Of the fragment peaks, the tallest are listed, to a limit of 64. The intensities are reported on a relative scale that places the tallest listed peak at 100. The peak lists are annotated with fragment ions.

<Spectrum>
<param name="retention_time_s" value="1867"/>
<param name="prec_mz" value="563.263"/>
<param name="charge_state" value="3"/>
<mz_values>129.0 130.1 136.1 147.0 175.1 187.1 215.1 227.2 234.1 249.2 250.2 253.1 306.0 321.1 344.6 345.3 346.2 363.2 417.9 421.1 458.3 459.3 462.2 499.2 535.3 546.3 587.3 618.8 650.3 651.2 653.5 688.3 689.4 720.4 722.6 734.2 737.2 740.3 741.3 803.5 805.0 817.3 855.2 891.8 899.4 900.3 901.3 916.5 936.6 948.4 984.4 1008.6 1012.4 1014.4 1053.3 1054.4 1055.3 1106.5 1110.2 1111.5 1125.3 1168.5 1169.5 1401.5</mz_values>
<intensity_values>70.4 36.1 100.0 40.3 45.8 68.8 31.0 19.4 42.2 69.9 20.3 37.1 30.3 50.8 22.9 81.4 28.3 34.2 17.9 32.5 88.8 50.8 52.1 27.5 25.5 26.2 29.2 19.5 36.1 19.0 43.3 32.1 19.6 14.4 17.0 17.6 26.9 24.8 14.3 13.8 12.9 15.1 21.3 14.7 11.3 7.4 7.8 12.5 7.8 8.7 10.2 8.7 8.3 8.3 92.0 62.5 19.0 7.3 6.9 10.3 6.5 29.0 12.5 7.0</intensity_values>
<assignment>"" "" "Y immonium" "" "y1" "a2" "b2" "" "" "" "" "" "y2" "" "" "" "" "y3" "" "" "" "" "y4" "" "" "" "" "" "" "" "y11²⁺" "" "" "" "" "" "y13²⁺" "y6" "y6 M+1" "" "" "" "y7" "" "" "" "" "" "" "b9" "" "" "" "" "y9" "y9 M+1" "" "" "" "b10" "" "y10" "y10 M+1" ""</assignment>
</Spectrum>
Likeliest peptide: ITPAHDPTDYDVGMR
Reliability: 99%
Next best: none found
Elemental formula: C72H110N20O25S
Calculated mass: 1686.7672 Da
Share of listed intensity explained: 38%
Cleavages seen: 11 of 14
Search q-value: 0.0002
Residues whose order the peaks leave open: I1-T2, P3-A4, P7-T8

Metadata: In terms of species, the sample is from Xenopus laevis. The sample: material: egg extract; extract: biotinylated H3.3 N-terminal tail peptide pull-down, streptavidin beads. Protease: trypsin. The peptide ions were fragmented by HCD; the mass spectrometer was Orbitrap Fusion. Low-resolution MS/MS; allow 0.5 m/z on fragment masses.